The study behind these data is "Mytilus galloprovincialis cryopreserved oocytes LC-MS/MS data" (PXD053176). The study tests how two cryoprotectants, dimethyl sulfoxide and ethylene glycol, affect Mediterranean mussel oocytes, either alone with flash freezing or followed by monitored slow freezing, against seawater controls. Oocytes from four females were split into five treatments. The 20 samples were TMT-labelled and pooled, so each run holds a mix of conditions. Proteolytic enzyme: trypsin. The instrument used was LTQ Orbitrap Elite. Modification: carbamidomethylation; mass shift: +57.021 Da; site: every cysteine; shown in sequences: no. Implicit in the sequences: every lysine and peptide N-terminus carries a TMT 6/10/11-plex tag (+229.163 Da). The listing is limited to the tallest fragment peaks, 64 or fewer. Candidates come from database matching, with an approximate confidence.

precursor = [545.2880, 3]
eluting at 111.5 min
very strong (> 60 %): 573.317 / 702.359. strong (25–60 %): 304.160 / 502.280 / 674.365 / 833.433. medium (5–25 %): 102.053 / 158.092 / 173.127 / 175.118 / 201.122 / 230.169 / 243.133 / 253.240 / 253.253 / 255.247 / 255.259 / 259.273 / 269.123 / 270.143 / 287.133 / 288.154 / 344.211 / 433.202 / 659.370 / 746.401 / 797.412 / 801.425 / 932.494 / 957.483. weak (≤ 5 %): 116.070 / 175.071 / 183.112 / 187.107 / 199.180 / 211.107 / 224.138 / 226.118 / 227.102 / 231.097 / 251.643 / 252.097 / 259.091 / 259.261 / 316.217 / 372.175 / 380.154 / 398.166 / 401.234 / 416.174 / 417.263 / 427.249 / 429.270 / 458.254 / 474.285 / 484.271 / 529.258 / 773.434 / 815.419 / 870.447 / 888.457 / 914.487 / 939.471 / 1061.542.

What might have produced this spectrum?
NTGAEVSSILEER (99%)

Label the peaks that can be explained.
158.092 -> y1-NH3, 173.127 -> int SI-CO, 175.071 -> int SS, 175.118 -> y1, 183.112 -> int SI-H2O, 187.107 -> int VS, 201.122 -> int SI, 230.169 -> intact tag, 231.097 -> int EE-CO, 243.133 -> int LE, 259.091 -> int EE, 270.143 -> int SSI-H2O, 287.133 -> y2-NH3, 288.154 -> int SSI, 304.160 -> y2, 316.217 -> a1, 344.211 -> b1, 372.175 -> int LEE, 401.234 -> int SSIL, 416.174 -> y3-NH3, 417.263 -> a2, 427.249 -> b2-H2O, 433.202 -> y3, 474.285 -> a3, 484.271 -> b3-H2O, 502.280 -> b3, 529.258 -> y4-NH3, 573.317 -> b4, 659.370 -> y5, 674.365 -> a5, 702.359 -> b5, 746.401 -> y6, 773.434 -> a6, 801.425 -> b6, 815.419 -> y7-H2O, 833.433 -> y7, 870.447 -> b7-H2O, 888.457 -> b7, 914.487 -> y8-H2O, 932.494 -> y8, 957.483 -> b8-H2O, 1061.542 -> y9

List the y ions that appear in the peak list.
y1, y2, y3, y5, y6, y7, y8 and y9.

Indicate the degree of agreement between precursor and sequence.
Against the calculated m/z of 545.2913, the error is -6.1 ppm.

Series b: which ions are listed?
b1, b3, b4, b5, b6 and b7.